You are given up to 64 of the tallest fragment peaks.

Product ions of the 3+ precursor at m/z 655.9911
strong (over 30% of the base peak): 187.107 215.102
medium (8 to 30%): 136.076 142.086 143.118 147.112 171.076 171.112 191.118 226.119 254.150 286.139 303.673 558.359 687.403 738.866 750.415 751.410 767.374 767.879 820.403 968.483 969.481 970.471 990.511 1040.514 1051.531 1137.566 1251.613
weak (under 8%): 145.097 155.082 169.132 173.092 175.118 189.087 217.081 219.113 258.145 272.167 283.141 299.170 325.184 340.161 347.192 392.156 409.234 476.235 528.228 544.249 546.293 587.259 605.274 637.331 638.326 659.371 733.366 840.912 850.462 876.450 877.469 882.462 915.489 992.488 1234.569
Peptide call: DVAFGPQNFGISKEEAEK
Certainty: 0.99
PTMs: none; Chemical formula: C87H132N22O30; Precursor error: +1.8 ppm; Cleavages seen: 13 of 17; From protein: Energy-coupling factor transporter ATP-binding protein EcfA2 (ecfA2, Q8DRS0); Taxon: Streptococcus mutans; Precursor neutral mass: 1964.951 Da
Labelled peaks:
- 147.112: y1
- 347.192: y3
- 476.235: y4
- 605.274: y5
- 733.366: y6
- 820.403: y7
- 990.511: y9
- 1137.566: y10
- 1251.613: y11
- 738.866: y13++
- 767.374: y14++
- 840.912: y15++
- 215.102: b2
- 286.139: b3
- 587.259: y5-H2O
- 915.489: y8-H2O
- 187.107: a2
- 258.145: a3
- 143.118: VA-CO internal
- 155.082: GP internal
- 171.112: VA internal
- 191.118: AF-CO internal
- 219.113: AF internal
- 226.119: PQ internal
- 283.141: GPQ internal
- 340.161: PQN internal
- 544.249: PQNFG internal
- 767.879: y14++ M+1

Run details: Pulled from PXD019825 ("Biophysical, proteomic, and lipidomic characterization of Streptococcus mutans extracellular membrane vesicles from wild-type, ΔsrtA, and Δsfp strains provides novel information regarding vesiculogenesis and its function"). Species sampled: Streptococcus mutans serotype C. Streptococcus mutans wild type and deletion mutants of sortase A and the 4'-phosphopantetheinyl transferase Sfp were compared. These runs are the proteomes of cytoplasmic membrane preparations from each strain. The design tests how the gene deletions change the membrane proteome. Experimental condition: material: cytoplasmic membrane; medium: Terleckyj defined medium; genotype: wild type. The proteins underwent trypsin digestion. MS/MS acquired on Q Exactive HF.